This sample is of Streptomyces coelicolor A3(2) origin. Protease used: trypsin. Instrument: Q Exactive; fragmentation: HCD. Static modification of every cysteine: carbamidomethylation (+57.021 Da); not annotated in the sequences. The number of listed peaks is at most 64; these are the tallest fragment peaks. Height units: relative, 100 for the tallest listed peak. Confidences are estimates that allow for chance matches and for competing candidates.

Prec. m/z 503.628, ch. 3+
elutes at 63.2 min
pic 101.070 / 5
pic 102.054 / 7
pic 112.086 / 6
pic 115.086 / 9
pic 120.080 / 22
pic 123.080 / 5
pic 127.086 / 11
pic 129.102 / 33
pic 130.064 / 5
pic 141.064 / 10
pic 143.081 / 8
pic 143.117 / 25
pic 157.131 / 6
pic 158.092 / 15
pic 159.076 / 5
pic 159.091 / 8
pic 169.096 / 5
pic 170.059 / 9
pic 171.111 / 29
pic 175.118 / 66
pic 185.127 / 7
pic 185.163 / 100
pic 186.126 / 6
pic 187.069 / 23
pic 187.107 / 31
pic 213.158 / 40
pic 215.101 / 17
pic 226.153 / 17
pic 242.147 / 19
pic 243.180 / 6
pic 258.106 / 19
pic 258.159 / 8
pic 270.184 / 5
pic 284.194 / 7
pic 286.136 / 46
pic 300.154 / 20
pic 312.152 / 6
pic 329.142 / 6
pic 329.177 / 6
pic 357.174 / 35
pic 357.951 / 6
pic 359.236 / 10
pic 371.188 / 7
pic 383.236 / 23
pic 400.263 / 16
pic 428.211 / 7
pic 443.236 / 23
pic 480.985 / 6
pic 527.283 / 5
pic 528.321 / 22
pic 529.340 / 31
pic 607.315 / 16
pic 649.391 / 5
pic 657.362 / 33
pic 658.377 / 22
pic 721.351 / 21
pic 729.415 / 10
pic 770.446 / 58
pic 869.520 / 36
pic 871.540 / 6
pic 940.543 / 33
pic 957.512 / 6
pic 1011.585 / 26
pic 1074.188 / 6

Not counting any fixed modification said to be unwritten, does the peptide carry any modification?
No.

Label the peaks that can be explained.
175.118 [y1] | 400.263 [y3] | 528.321 [y4] | 657.362 [y5] | 770.446 [y6] | 869.520 [y7] | 940.543 [y8] | 1011.585 [y9] | 213.158 [b2] | 284.194 [b3] | 158.092 [y1-NH3] | 383.236 [y3-NH3] | 185.163 [a2] | 115.086 [int AA-CO] | 143.081 [int AA] | 143.117 [int VA-CO] | 157.131 [int LA-CO] | 159.076 [int AD-CO] | 171.111 [int VA] | 185.127 [int LA] | 187.069 [int AD] | 187.107 [int DV-CO] | 215.101 [int DV] | 226.153 [int PK] | 242.147 [int VAA] | 258.106 [int EQ] | 286.136 [int ADV] | 300.154 [int LAD] | 357.174 [int ADVA] | 371.188 [int LEQ] | 101.070 [immonium Q] | 102.054 [immonium E] | 112.086 [immonium R-NH3]

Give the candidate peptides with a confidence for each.
VLADVAAVLEQPKR
Conf.: 99%

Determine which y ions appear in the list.
y1, y3, y4, y5, y6, y7, y8 and y9.

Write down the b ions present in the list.
b2 and b3.